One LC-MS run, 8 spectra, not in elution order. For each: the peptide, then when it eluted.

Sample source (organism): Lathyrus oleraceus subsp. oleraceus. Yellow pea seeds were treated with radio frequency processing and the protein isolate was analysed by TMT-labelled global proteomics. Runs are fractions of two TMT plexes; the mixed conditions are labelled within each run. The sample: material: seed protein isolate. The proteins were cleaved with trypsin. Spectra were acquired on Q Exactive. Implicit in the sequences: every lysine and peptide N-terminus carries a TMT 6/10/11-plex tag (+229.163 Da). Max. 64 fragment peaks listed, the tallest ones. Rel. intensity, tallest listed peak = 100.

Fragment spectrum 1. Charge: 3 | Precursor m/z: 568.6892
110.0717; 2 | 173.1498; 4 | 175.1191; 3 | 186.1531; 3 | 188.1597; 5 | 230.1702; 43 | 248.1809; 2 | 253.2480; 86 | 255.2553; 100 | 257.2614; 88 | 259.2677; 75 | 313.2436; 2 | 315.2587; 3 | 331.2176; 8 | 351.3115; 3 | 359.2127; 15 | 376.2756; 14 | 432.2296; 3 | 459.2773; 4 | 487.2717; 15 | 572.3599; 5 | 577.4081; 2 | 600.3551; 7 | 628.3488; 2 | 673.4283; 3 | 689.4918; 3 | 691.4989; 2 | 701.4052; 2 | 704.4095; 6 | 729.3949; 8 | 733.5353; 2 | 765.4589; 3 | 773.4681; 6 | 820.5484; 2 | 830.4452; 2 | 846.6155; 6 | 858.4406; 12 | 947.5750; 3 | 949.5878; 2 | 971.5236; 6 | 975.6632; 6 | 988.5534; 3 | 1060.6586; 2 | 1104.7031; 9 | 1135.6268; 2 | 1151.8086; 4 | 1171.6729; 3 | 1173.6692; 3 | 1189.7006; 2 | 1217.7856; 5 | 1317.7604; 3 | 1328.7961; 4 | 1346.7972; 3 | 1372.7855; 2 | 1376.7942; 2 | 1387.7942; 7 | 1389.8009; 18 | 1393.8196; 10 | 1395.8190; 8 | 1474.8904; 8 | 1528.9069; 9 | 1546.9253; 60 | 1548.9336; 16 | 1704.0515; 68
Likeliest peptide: EQIEELKK 0.99
Peaks accounted for:
110.0717; 2 none | 173.1498; 4 none | 175.1191; 3 none | 186.1531; 3 none | 188.1597; 5 none | 230.1702; 43 tag ion | 248.1809; 2 none | 253.2480; 86 none | 255.2553; 100 none | 257.2614; 88 none | 259.2677; 75 none | 313.2436; 2 none | 315.2587; 3 none | 331.2176; 8 a1 | 351.3115; 3 none | 359.2127; 15 b1 | 376.2756; 14 y1 | 432.2296; 3 none | 459.2773; 4 a2 | 487.2717; 15 b2 | 572.3599; 5 a3 | 577.4081; 2 none | 600.3551; 7 b3 | 628.3488; 2 none | 673.4283; 3 y7++ | 689.4918; 3 none | 691.4989; 2 none | 701.4052; 2 a4 | 704.4095; 6 none | 729.3949; 8 b4 | 733.5353; 2 y2 | 765.4589; 3 none | 773.4681; 6 none | 820.5484; 2 none | 830.4452; 2 a5 | 846.6155; 6 y3 | 858.4406; 12 b5 | 947.5750; 3 none | 949.5878; 2 none | 971.5236; 6 b6 | 975.6632; 6 y4 | 988.5534; 3 none | 1060.6586; 2 none | 1104.7031; 9 y5 | 1135.6268; 2 none | 1151.8086; 4 none | 1171.6729; 3 none | 1173.6692; 3 none | 1189.7006; 2 none | 1217.7856; 5 y6 | 1317.7604; 3 none | 1328.7961; 4 none | 1346.7972; 3 none | 1372.7855; 2 none | 1376.7942; 2 none | 1387.7942; 7 none | 1389.8009; 18 none | 1393.8196; 10 none | 1395.8190; 8 none | 1474.8904; 8 none | 1528.9069; 9 none | 1546.9253; 60 none | 1548.9336; 16 none | 1704.0515; 68 p
RT: 41.5 min

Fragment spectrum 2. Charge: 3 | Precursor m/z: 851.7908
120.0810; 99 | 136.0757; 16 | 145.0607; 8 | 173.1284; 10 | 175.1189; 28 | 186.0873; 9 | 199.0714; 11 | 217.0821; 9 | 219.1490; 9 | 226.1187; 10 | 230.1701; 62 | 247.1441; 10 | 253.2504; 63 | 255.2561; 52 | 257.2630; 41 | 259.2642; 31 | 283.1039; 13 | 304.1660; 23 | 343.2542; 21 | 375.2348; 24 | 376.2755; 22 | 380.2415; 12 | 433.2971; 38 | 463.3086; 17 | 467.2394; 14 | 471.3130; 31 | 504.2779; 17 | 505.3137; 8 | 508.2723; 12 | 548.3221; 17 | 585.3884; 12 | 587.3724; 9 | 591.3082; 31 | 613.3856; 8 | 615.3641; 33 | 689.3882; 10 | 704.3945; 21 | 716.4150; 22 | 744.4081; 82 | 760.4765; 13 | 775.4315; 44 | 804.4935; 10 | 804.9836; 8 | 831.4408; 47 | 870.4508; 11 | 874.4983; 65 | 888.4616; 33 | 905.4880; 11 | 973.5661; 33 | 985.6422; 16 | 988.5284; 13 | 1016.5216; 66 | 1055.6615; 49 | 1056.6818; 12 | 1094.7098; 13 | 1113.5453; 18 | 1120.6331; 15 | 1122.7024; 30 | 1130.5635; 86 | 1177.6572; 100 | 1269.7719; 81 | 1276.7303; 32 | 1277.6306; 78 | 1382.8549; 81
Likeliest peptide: LQGSESGQNFVGFVVALSESIR 0.99
Peaks accounted for:
120.0810; 99 imm F | 136.0757; 16 none | 145.0607; 8 int(GS) | 173.1284; 10 none | 175.1189; 28 y1 | 186.0873; 9 int(QG) | 199.0714; 11 int(SE-H2O) | 217.0821; 9 int(SE) | 219.1490; 9 int(FV-CO) | 226.1187; 10 none | 230.1701; 62 tag ion | 247.1441; 10 int(FV) | 253.2504; 63 none | 255.2561; 52 none | 257.2630; 41 none | 259.2642; 31 none | 283.1039; 13 none | 304.1660; 23 int(FVG) | 343.2542; 21 b1 | 375.2348; 24 y3 | 376.2755; 22 none | 380.2415; 12 none | 433.2971; 38 none | 463.3086; 17 none | 467.2394; 14 none | 471.3130; 31 b2 | 504.2779; 17 y4 | 505.3137; 8 none | 508.2723; 12 none | 548.3221; 17 none | 585.3884; 12 none | 587.3724; 9 a4 | 591.3082; 31 y5 | 613.3856; 8 none | 615.3641; 33 b4 | 689.3882; 10 none | 704.3945; 21 y6 | 716.4150; 22 a5 | 744.4081; 82 b5 | 760.4765; 13 none | 775.4315; 44 y7 | 804.4935; 10 none | 804.9836; 8 none | 831.4408; 47 b6 | 870.4508; 11 b7-H2O | 874.4983; 65 y8 | 888.4616; 33 b7 | 905.4880; 11 none | 973.5661; 33 y9 | 985.6422; 16 none | 988.5284; 13 a8 | 1016.5216; 66 b8 | 1055.6615; 49 none | 1056.6818; 12 none | 1094.7098; 13 none | 1113.5453; 18 b9-NH3 | 1120.6331; 15 y10 | 1122.7024; 30 none | 1130.5635; 86 b9 | 1177.6572; 100 y11 | 1269.7719; 81 none | 1276.7303; 32 y12 | 1277.6306; 78 b10 | 1382.8549; 81 none
RT: 97.7 min

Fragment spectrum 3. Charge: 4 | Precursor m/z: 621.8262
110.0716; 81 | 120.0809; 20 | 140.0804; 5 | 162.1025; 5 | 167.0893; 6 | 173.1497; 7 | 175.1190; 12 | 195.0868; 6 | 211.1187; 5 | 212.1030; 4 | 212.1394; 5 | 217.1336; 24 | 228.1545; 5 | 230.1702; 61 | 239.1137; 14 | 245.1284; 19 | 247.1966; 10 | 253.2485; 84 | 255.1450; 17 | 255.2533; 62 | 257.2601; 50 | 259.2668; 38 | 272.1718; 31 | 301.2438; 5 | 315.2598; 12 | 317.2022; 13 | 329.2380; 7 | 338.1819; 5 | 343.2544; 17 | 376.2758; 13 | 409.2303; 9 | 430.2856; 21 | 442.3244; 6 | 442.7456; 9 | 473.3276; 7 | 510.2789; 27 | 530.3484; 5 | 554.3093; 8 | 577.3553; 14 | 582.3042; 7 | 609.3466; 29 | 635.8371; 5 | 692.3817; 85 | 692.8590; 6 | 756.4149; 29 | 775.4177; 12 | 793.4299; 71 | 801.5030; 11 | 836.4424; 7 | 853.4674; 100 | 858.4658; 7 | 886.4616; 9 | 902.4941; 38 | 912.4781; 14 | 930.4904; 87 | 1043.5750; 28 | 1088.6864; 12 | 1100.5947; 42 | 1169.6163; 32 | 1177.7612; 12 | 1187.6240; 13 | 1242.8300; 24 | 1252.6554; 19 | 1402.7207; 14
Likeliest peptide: SIFDTHLGSTNQTPFVTHPR 0.99
Peaks accounted for:
110.0716; 81 imm H | 120.0809; 20 imm F | 140.0804; 5 none | 162.1025; 5 none | 167.0893; 6 none | 173.1497; 7 none | 175.1190; 12 y1 | 195.0868; 6 none | 211.1187; 5 int(TH-CO) | 212.1030; 4 none | 212.1394; 5 none | 217.1336; 24 int(PF-CO) | 228.1545; 5 none | 230.1702; 61 tag ion | 239.1137; 14 int(TH) | 245.1284; 19 int(PF) | 247.1966; 10 none | 253.2485; 84 none | 255.1450; 17 y2-NH3 | 255.2533; 62 none | 257.2601; 50 none | 259.2668; 38 none | 272.1718; 31 y2 | 301.2438; 5 none | 315.2598; 12 none | 317.2022; 13 b1 | 329.2380; 7 none | 338.1819; 5 int(VTH) | 343.2544; 17 none | 376.2758; 13 none | 409.2303; 9 y3 | 430.2856; 21 b2 | 442.3244; 6 none | 442.7456; 9 none | 473.3276; 7 none | 510.2789; 27 y4 | 530.3484; 5 none | 554.3093; 8 none | 577.3553; 14 b3 | 582.3042; 7 int(PFVTH) | 609.3466; 29 y5 | 635.8371; 5 b10-H2O++ | 692.3817; 85 b4 | 692.8590; 6 y12++ | 756.4149; 29 y6 | 775.4177; 12 b5-H2O | 793.4299; 71 b5 | 801.5030; 11 none | 836.4424; 7 y7-NH3 | 853.4674; 100 y7 | 858.4658; 7 none | 886.4616; 9 none | 902.4941; 38 a6 | 912.4781; 14 b6-H2O | 930.4904; 87 b6 | 1043.5750; 28 b7 | 1088.6864; 12 none | 1100.5947; 42 b8 | 1169.6163; 32 b9-H2O | 1177.7612; 12 none | 1187.6240; 13 b9 | 1242.8300; 24 none | 1252.6554; 19 none | 1402.7207; 14 b11
RT: 52.2 min

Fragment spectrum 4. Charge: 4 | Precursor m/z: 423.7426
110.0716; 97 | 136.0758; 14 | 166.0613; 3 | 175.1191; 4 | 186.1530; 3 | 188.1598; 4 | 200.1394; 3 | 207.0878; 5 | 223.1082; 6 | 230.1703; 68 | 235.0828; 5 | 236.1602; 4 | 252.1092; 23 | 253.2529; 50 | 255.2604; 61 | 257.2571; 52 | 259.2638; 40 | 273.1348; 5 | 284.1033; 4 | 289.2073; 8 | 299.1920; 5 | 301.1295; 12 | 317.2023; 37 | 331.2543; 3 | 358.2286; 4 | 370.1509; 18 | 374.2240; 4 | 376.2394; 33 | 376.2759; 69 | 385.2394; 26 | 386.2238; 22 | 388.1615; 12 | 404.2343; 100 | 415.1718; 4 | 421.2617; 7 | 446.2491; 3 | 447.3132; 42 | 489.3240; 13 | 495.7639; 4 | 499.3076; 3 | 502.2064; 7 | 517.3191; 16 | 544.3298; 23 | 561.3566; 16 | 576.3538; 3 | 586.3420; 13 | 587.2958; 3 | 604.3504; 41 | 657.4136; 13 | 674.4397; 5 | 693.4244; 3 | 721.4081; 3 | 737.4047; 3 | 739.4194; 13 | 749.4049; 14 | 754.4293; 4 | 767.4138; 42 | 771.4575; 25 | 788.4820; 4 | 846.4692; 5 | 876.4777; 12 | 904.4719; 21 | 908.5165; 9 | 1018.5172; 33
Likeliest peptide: SSISYHNINAK 0.99
Peaks accounted for:
110.0716; 97 imm H | 136.0758; 14 imm Y | 166.0613; 3 none | 175.1191; 4 none | 186.1530; 3 none | 188.1598; 4 none | 200.1394; 3 none | 207.0878; 5 none | 223.1082; 6 none | 230.1703; 68 tag ion | 235.0828; 5 none | 236.1602; 4 none | 252.1092; 23 int(HN) | 253.2529; 50 none | 255.2604; 61 none | 257.2571; 52 none | 259.2638; 40 none | 273.1348; 5 int(YH-CO) | 284.1033; 4 none | 289.2073; 8 a1 | 299.1920; 5 none | 301.1295; 12 int(YH) | 317.2023; 37 b1 | 331.2543; 3 none | 358.2286; 4 none | 370.1509; 18 int(SYH-H2O) | 374.2240; 4 none | 376.2394; 33 a2 | 376.2759; 69 y1 | 385.2394; 26 none | 386.2238; 22 b2-H2O | 388.1615; 12 int(SYH) | 404.2343; 100 b2 | 415.1718; 4 int(YHN) | 421.2617; 7 none | 446.2491; 3 none | 447.3132; 42 y2 | 489.3240; 13 a3 | 495.7639; 4 none | 499.3076; 3 b3-H2O | 502.2064; 7 int(SYHN) | 517.3191; 16 b3 | 544.3298; 23 y3-NH3 | 561.3566; 16 y3 | 576.3538; 3 a4 | 586.3420; 13 b4-H2O | 587.2958; 3 none | 604.3504; 41 b4 | 657.4136; 13 y4-NH3 | 674.4397; 5 y4 | 693.4244; 3 none | 721.4081; 3 none | 737.4047; 3 none | 739.4194; 13 a5 | 749.4049; 14 b5-H2O | 754.4293; 4 none | 767.4138; 42 b5 | 771.4575; 25 y5-NH3 | 788.4820; 4 y5 | 846.4692; 5 none | 876.4777; 12 a6 | 904.4719; 21 b6 | 908.5165; 9 y6-NH3 | 1018.5172; 33 b7
RT: 33.8 min

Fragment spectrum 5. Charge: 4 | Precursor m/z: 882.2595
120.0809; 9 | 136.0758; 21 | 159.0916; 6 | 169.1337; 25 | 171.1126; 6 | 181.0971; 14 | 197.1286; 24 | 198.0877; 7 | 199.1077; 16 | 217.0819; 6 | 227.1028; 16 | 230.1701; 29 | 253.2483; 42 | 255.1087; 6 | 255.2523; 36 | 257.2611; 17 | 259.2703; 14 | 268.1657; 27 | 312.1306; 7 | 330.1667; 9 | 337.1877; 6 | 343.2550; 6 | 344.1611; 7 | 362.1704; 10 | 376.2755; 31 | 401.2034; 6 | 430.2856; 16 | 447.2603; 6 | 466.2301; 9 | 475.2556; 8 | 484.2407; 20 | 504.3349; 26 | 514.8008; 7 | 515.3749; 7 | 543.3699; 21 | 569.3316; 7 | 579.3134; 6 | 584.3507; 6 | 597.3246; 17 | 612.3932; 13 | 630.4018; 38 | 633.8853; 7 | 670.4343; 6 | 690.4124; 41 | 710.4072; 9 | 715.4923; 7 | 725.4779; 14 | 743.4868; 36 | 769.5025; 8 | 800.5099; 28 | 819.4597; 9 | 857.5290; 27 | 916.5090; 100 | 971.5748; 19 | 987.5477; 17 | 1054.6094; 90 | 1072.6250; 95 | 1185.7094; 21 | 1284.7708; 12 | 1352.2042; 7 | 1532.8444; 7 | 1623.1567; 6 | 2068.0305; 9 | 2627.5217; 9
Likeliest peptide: LSISLGGNTIVPVASELLPTYLAAPEWQK 0.99
Peaks accounted for:
120.0809; 9 none | 136.0758; 21 imm Y | 159.0916; 6 imm W | 169.1337; 25 int(VP-CO) | 171.1126; 6 int(LG) | 181.0971; 14 int(PT-H2O) | 197.1286; 24 int(VP) | 198.0877; 7 none | 199.1077; 16 int(PT) | 217.0819; 6 int(SE) | 227.1028; 16 int(PE) | 230.1701; 29 tag ion | 253.2483; 42 none | 255.1087; 6 none | 255.2523; 36 none | 257.2611; 17 none | 259.2703; 14 none | 268.1657; 27 int(PVA) | 312.1306; 7 none | 330.1667; 9 int(SEL) | 337.1877; 6 none | 343.2550; 6 b1 | 344.1611; 7 int(PTY-H2O) | 362.1704; 10 int(PTY) | 376.2755; 31 y1 | 401.2034; 6 int(ASEL) | 430.2856; 16 b2 | 447.2603; 6 none | 466.2301; 9 none | 475.2556; 8 int(LPTY) | 484.2407; 20 int(PVASE) | 504.3349; 26 y2 | 514.8008; 7 none | 515.3749; 7 a3 | 543.3699; 21 b3 | 569.3316; 7 none | 579.3134; 6 none | 584.3507; 6 none | 597.3246; 17 int(PVASEL) | 612.3932; 13 b4-H2O | 630.4018; 38 b4 | 633.8853; 7 none | 670.4343; 6 none | 690.4124; 41 y3 | 710.4072; 9 none | 715.4923; 7 a5 | 725.4779; 14 b5-H2O | 743.4868; 36 b5 | 769.5025; 8 none | 800.5099; 28 b6 | 819.4597; 9 y4 | 857.5290; 27 b7 | 916.5090; 100 y5 | 971.5748; 19 b8 | 987.5477; 17 y6 | 1054.6094; 90 b9-H2O | 1072.6250; 95 b9 | 1185.7094; 21 b10 | 1284.7708; 12 b11 | 1352.2042; 7 none | 1532.8444; 7 y11 | 1623.1567; 6 none | 2068.0305; 9 none | 2627.5217; 9 none
RT: 103.3 min

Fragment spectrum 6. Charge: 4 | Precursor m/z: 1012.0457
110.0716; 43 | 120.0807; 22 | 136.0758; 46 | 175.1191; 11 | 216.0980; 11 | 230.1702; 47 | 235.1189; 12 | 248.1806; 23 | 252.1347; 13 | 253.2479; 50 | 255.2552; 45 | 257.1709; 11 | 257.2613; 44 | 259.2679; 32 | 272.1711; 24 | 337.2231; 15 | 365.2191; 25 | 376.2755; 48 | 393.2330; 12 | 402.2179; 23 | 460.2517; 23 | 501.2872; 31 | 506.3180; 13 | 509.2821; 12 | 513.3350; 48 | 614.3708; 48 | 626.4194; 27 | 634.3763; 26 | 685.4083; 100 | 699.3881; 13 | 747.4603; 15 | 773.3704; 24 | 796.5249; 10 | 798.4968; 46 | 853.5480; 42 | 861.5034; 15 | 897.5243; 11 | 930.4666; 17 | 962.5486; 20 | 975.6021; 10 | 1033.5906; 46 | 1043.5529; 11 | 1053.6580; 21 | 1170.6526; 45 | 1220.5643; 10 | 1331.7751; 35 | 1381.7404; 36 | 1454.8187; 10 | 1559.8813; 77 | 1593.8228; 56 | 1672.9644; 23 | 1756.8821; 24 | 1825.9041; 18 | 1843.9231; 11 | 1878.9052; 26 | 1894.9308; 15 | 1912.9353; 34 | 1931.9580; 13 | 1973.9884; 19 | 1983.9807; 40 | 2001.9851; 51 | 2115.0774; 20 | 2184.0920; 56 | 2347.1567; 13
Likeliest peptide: YLQINTAHPNPDYSSAISYLISQADSIGGILHK 0.99
Peaks accounted for:
110.0716; 43 imm H | 120.0807; 22 none | 136.0758; 46 imm Y | 175.1191; 11 none | 216.0980; 11 int(NT) | 230.1702; 47 tag ion | 235.1189; 12 int(HP) | 248.1806; 23 none | 252.1347; 13 none | 253.2479; 50 none | 255.2552; 45 none | 257.1709; 11 y2++ | 257.2613; 44 none | 259.2679; 32 none | 272.1711; 24 none | 337.2231; 15 none | 365.2191; 25 none | 376.2755; 48 y1 | 393.2330; 12 b1 | 402.2179; 23 none | 460.2517; 23 none | 501.2872; 31 none | 506.3180; 13 b2 | 509.2821; 12 none | 513.3350; 48 y2 | 614.3708; 48 none | 626.4194; 27 y3 | 634.3763; 26 b3 | 685.4083; 100 none | 699.3881; 13 none | 747.4603; 15 b4 | 773.3704; 24 none | 796.5249; 10 y5 | 798.4968; 46 none | 853.5480; 42 y6 | 861.5034; 15 b5 | 897.5243; 11 none | 930.4666; 17 none | 962.5486; 20 b6 | 975.6021; 10 none | 1033.5906; 46 b7 | 1043.5529; 11 none | 1053.6580; 21 y8 | 1170.6526; 45 b8 | 1220.5643; 10 none | 1331.7751; 35 none | 1381.7404; 36 b10 | 1454.8187; 10 y12 | 1559.8813; 77 none | 1593.8228; 56 b12 | 1672.9644; 23 none | 1756.8821; 24 b13 | 1825.9041; 18 b14-H2O | 1843.9231; 11 b14 | 1878.9052; 26 none | 1894.9308; 15 none | 1912.9353; 34 b15-H2O | 1931.9580; 13 none | 1973.9884; 19 a16 | 1983.9807; 40 b16-H2O | 2001.9851; 51 b16 | 2115.0774; 20 b17 | 2184.0920; 56 b18-H2O | 2347.1567; 13 b19-H2O
RT: 93.2 min

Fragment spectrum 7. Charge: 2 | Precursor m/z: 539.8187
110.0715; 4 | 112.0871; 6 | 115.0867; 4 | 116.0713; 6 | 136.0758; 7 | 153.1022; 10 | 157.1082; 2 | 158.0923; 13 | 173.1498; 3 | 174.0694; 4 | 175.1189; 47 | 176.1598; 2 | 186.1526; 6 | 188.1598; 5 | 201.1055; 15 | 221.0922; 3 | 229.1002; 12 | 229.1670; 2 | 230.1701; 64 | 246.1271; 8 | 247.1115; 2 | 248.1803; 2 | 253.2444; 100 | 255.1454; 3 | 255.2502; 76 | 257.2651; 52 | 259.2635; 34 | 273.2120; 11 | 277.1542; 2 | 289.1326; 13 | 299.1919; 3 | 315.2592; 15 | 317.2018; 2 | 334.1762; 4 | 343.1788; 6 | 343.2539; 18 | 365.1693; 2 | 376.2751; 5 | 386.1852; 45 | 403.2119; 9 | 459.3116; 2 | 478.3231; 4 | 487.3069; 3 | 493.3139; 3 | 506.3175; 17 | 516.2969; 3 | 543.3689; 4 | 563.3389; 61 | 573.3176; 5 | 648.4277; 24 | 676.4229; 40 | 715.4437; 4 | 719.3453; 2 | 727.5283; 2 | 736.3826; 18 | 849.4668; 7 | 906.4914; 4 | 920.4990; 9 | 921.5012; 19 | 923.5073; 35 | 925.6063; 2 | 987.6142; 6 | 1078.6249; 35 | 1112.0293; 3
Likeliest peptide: LYGLPMR 0.98
Peaks accounted for:
110.0715; 4 none | 112.0871; 6 imm R-NH3 | 115.0867; 4 none | 116.0713; 6 none | 136.0758; 7 imm Y | 153.1022; 10 none | 157.1082; 2 y1-H2O | 158.0923; 13 y1-NH3 | 173.1498; 3 none | 174.0694; 4 none | 175.1189; 47 y1 | 176.1598; 2 none | 186.1526; 6 none | 188.1598; 5 none | 201.1055; 15 none | 221.0922; 3 none | 229.1002; 12 none | 229.1670; 2 none | 230.1701; 64 tag ion | 246.1271; 8 none | 247.1115; 2 none | 248.1803; 2 none | 253.2444; 100 none | 255.1454; 3 none | 255.2502; 76 none | 257.2651; 52 none | 259.2635; 34 none | 273.2120; 11 none | 277.1542; 2 none | 289.1326; 13 y2-NH3 | 299.1919; 3 none | 315.2592; 15 a1 | 317.2018; 2 none | 334.1762; 4 int(YGL) | 343.1788; 6 none | 343.2539; 18 b1 | 365.1693; 2 none | 376.2751; 5 none | 386.1852; 45 y3-NH3 | 403.2119; 9 y3 | 459.3116; 2 none | 478.3231; 4 a2 | 487.3069; 3 none | 493.3139; 3 none | 506.3175; 17 b2 | 516.2969; 3 y4 | 543.3689; 4 none | 563.3389; 61 b3 | 573.3176; 5 y5 | 648.4277; 24 a4 | 676.4229; 40 b4 | 715.4437; 4 none | 719.3453; 2 none | 727.5283; 2 none | 736.3826; 18 y6 | 849.4668; 7 none | 906.4914; 4 none | 920.4990; 9 none | 921.5012; 19 none | 923.5073; 35 none | 925.6063; 2 none | 987.6142; 6 none | 1078.6249; 35 p | 1112.0293; 3 none
RT: 52.8 min

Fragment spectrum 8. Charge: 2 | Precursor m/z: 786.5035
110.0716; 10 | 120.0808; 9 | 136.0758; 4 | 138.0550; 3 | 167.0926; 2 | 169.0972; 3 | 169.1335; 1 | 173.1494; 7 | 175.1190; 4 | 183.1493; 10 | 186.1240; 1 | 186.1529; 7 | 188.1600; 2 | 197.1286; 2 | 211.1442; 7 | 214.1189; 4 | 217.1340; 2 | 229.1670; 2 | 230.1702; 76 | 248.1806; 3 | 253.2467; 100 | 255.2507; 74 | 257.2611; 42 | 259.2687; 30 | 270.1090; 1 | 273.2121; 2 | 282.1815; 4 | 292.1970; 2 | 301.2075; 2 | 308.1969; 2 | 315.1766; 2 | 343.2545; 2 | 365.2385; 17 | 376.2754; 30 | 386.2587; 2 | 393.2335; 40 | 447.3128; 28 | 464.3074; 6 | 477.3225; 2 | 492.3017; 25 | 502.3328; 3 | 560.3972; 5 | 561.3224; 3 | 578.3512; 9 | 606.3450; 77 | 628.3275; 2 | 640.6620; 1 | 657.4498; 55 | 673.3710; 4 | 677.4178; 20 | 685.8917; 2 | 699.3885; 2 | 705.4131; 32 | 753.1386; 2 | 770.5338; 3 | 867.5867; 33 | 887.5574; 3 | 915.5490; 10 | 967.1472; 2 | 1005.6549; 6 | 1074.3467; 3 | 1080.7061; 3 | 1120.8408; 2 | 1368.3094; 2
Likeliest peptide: YVNVPLPIAK 0.99
Peaks accounted for:
110.0716; 10 none | 120.0808; 9 none | 136.0758; 4 imm Y | 138.0550; 3 none | 167.0926; 2 none | 169.0972; 3 none | 169.1335; 1 int(VP-CO) | 173.1494; 7 none | 175.1190; 4 none | 183.1493; 10 int(PL-CO) | 186.1240; 1 int(VN-CO) | 186.1529; 7 none | 188.1600; 2 none | 197.1286; 2 int(VP) | 211.1442; 7 int(PL) | 214.1189; 4 int(VN) | 217.1340; 2 none | 229.1670; 2 none | 230.1702; 76 tag ion | 248.1806; 3 none | 253.2467; 100 none | 255.2507; 74 none | 257.2611; 42 none | 259.2687; 30 none | 270.1090; 1 none | 273.2121; 2 none | 282.1815; 4 int(PIA) | 292.1970; 2 none | 301.2075; 2 none | 308.1969; 2 int(PLP) | 315.1766; 2 none | 343.2545; 2 none | 365.2385; 17 a1 | 376.2754; 30 y1 | 386.2587; 2 none | 393.2335; 40 b1 | 447.3128; 28 y2 | 464.3074; 6 a2 | 477.3225; 2 none | 492.3017; 25 b2 | 502.3328; 3 none | 560.3972; 5 y3 | 561.3224; 3 none | 578.3512; 9 a3 | 606.3450; 77 b3 | 628.3275; 2 none | 640.6620; 1 none | 657.4498; 55 y4 | 673.3710; 4 none | 677.4178; 20 a4 | 685.8917; 2 none | 699.3885; 2 none | 705.4131; 32 b4 | 753.1386; 2 none | 770.5338; 3 y5 | 867.5867; 33 y6 | 887.5574; 3 a6 | 915.5490; 10 b6 | 967.1472; 2 none | 1005.6549; 6 none | 1074.3467; 3 none | 1080.7061; 3 y8 | 1120.8408; 2 none | 1368.3094; 2 none
RT: 68.6 min